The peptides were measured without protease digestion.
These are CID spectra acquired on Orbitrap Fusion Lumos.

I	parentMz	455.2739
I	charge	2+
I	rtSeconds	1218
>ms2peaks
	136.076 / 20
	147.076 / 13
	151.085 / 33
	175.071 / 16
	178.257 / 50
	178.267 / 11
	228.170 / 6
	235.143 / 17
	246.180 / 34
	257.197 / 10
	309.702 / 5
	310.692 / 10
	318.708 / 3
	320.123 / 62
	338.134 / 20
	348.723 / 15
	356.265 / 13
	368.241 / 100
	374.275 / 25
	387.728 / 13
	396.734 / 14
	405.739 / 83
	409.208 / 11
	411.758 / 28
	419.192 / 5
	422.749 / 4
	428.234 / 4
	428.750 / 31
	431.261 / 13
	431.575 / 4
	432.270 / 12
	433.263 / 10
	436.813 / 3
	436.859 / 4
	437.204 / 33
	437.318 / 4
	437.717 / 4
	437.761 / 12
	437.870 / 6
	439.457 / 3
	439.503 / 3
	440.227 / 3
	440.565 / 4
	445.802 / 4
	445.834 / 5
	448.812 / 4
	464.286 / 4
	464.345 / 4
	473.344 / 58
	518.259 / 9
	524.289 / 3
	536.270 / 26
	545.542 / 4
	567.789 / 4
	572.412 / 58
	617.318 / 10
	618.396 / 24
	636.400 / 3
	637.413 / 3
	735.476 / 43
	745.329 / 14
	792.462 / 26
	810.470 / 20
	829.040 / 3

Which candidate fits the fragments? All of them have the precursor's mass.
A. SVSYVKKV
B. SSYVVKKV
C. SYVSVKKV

B, sequence SSYVVKKV. Tally of matched b and y ions: 10 for A, 13 for B and 8 for C.

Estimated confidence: near certain
Peak assignments: 136.076 [imm. Y] | 147.076 [a2] | 175.071 [b2] | 228.170 [y2-H2O] | 246.180 [y2] | 257.197 [int(KK)] | 320.123 [b3-H2O] | 338.134 [b3] | 356.265 [y3-H2O] | 368.241 [y6^2] | 374.275 [y3] | 387.728 [b7-H2O^2] | 396.734 [b7^2] | 409.208 [a4] | 411.758 [y7^2] | 419.192 [b4-H2O] | 437.204 [b4] | 473.344 [y4] | 518.259 [b5-H2O] | 536.270 [b5] | 572.412 [y5] | 735.476 [y6] | 792.462 [b7]